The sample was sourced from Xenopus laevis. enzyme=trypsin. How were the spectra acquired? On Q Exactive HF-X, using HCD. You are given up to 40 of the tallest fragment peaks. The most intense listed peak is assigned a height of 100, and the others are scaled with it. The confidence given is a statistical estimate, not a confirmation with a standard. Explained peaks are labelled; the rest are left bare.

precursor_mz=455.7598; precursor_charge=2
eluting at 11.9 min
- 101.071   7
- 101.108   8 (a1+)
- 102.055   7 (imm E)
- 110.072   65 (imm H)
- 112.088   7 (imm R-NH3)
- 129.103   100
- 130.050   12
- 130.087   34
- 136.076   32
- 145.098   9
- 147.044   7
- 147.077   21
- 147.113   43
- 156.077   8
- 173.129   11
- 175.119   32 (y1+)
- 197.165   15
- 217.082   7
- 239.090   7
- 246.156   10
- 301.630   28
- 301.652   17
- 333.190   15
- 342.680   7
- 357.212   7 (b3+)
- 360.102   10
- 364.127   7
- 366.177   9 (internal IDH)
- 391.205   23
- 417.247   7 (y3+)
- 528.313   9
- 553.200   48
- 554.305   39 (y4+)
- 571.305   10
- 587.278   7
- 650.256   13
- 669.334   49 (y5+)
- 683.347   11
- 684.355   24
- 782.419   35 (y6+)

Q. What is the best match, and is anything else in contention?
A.
  KIDHIER, 99%